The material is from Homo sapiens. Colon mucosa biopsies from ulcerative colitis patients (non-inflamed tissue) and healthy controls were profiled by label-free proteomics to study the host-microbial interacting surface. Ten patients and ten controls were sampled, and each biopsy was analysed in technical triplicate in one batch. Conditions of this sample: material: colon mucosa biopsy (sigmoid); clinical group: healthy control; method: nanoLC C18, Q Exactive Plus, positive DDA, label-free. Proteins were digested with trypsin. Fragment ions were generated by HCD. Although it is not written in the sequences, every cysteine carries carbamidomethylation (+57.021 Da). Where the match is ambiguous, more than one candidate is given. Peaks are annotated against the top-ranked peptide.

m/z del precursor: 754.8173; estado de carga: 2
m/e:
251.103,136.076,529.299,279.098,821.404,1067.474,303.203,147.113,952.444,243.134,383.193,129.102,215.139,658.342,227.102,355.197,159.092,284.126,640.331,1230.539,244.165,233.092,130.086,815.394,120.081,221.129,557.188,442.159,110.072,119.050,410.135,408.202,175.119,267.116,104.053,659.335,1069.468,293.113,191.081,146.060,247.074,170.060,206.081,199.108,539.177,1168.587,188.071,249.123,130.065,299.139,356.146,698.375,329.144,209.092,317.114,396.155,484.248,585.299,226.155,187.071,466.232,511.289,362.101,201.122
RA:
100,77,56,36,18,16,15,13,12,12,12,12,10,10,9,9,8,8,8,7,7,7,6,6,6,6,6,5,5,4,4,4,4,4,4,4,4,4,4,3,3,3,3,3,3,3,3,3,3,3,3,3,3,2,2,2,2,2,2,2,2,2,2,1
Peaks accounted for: 147.113 -> y1, 303.203 -> y3, 529.299 -> y5, 658.342 -> y6, 821.404 -> y7, 952.444 -> y8, 1067.474 -> y9, 1230.539 -> y10, 279.098 -> b2, 442.159 -> b3, 557.188 -> b4, 129.102 -> y1-H2O, 130.086 -> y1-NH3, 511.289 -> y5-H2O, 640.331 -> y6-H2O, 539.177 -> b4-H2O, 251.103 -> a2, 187.071 -> internal EG, 199.108 -> internal EP-CO, 209.092 -> internal EP-H2O, 227.102 -> internal EP, 247.074 -> internal DM, 284.126 -> internal PEG, 293.113 -> internal YE, 356.146 -> internal EPE, 383.193 -> internal PEGV, 104.053 -> immonium M, 136.076 -> immonium Y
Peptide matches:
1. DYYDMYEPEGVK - 0.99
Chemical formula: C68H93N13O24S
Theoretical neutral mass: 1507.6177 Da
Error: +1.5 ppm
Explained intensity: 74%
Backbone bonds with an ion: 8 of 11
Source protein: Chloride anion exchanger (SLC26A3, P40879)
Residues the ladder does not order: D1-Y2, P8-E9, G10-V11